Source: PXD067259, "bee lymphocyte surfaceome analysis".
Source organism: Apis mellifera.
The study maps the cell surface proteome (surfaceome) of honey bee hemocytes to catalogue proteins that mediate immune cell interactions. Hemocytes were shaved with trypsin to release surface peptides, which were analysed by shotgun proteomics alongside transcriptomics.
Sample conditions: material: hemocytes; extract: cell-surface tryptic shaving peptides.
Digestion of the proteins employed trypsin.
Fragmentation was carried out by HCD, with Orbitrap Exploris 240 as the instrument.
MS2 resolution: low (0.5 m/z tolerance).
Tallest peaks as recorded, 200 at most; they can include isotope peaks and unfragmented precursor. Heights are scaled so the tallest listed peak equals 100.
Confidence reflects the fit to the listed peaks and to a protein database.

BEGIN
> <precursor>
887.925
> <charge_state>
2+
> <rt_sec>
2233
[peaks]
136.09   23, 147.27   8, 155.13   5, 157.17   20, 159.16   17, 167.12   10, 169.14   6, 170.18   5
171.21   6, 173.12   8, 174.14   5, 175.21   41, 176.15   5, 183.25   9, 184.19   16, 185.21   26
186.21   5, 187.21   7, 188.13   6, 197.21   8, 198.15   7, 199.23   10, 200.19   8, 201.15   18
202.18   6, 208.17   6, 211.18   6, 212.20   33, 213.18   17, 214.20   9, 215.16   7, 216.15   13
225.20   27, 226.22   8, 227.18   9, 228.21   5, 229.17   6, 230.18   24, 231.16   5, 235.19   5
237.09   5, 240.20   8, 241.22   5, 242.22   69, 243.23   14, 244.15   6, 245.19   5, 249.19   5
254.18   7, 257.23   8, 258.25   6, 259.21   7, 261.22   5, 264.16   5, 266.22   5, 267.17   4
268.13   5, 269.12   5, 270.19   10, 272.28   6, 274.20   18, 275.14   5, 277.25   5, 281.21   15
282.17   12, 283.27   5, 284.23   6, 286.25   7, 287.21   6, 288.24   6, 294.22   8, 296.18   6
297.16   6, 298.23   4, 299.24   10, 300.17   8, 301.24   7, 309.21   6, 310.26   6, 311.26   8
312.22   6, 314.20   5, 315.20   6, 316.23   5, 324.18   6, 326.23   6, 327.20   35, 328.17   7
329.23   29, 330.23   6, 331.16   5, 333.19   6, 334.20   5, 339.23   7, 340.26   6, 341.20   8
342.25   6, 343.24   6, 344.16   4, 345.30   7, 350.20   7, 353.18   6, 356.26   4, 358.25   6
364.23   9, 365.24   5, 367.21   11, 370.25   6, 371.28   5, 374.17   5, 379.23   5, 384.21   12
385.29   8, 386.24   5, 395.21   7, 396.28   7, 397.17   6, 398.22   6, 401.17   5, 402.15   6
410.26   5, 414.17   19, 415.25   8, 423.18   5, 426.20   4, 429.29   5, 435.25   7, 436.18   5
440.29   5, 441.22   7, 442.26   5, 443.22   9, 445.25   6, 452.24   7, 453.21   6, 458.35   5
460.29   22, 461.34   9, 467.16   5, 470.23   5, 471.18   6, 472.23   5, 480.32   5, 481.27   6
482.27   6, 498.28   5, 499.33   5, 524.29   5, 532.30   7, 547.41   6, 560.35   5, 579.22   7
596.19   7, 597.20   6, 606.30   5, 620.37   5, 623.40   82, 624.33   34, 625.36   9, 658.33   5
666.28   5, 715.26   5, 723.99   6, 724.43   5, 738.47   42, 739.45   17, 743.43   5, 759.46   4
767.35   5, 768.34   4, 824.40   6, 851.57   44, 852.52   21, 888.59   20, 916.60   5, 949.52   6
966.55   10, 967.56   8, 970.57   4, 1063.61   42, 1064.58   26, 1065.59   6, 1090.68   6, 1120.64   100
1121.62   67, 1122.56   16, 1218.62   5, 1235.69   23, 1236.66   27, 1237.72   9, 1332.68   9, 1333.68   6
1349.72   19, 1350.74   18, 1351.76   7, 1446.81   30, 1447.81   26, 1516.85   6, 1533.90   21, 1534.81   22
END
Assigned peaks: 136.09: Imm-Y | 157.17: y1-18 | 159.16: Imm-W | 175.21: y1 | 225.20: b2-17 | 242.22: b2 | 257.23: y2-17 | 274.20: y2 | 311.26: b3-18 | 329.23: b3 | 460.29: y3 | 461.34: y3 13C | 623.40: y4 | 624.33: y4 13C | 738.47: y5 | 739.45: y5 13C | 851.57: y6 | 852.52: y6 13C | 949.52: y7-17 | 966.55: y7 | 1063.61: y8 | 1064.58: y8 13C | 1120.64: y9 | 1121.62: y9 13C | 1218.62: y10-17 | 1235.69: y10 | 1332.68: y11-17 | 1333.68: y11-17 13C | 1349.72: y11 | 1350.74: y11 13C | 1446.81: y12 | 1447.81: y12 13C | 1533.90: y13 | 1534.81: y13 13C
Suggested sequence: LQSPNDGPDIDYWVR
Reliability: very strong, 99%
Mods: none
Molecular formula: C79H115N21O26
Share of listed intensity explained: 44%
Bonds covered: 13 of 14
From protein: Carboxypeptidase Q (410148, A0A7M7R4H0)
Protein positions: 403-417
Order not shown by the fragments: L1-Q2